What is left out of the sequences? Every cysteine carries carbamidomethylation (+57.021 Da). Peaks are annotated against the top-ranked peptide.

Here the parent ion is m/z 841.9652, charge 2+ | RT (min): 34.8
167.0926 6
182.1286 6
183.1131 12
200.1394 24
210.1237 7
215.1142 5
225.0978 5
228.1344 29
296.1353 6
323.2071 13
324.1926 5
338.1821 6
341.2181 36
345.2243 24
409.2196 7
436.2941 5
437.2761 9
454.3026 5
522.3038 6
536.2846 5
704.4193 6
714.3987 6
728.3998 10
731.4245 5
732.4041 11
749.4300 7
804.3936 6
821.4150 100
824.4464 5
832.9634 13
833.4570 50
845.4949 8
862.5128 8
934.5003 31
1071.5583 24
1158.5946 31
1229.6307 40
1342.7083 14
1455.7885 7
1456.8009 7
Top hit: unknown
Precursor neutral mass: 1681.916 Da

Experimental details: This one is from Homo sapiens. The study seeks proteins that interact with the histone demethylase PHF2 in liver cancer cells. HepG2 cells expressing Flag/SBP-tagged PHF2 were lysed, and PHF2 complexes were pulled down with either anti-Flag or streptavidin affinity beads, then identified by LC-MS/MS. Recorded for this sample: strain: HepG2; material: cells; genotype: overexpression of Flag/SBP-tagged PHF2; extract: streptavidin affinity pull-down; treatment: bait: Flag/SBP-PHF2. The peptides come from proteins digested with trypsin. Fragmentation by HCD; spectra measured on Q Exactive.